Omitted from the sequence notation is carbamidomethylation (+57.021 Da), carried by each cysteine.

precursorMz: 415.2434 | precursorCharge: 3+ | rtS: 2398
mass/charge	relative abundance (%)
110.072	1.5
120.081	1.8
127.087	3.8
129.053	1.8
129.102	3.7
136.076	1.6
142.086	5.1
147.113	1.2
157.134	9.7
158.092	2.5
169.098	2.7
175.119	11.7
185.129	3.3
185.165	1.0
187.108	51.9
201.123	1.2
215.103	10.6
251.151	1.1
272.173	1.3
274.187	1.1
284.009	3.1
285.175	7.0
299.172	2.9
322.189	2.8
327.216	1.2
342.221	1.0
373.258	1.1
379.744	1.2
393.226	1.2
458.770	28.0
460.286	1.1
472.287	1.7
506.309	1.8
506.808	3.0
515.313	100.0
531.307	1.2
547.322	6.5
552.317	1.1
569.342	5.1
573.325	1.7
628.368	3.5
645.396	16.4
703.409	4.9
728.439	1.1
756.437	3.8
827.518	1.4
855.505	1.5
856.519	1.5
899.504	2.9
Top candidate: DVIGRGVSSVVR
Match confidence: very high
Mods: none; Chemical formula: C52H94N18O17; Monoisotopic mass: 1242.7044 Da; Matched intensity: 69%; Source protein: Phosphorylase b kinase gamma catalytic chain, liver/testis isoform (PHKG2, P15735); Location: 28-39; Protein's organism: Homo sapiens; Measured neutral mass: 1242.708 Da; Residues the ladder does not order: D1-V2, G4-R5, G6-V7
Fragment ions:
  175.119 y1 +R
  274.187 y2 +V
  373.258 y3 +V
  460.286 y4 +S
  547.322 y5 +S
  703.409 y7 +GV
  458.770 y9++ +GR
  515.313 y10++ +I
  215.103 b2 +DV
  158.092 y1-NH3
  899.504 y9-NH3
  506.309 y10-H2O++
  187.108 a2
  327.216 internal IGR

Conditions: Taxon: Homo sapiens. Protein cleavage by trypsin. Tandem mass spectra were obtained by HCD.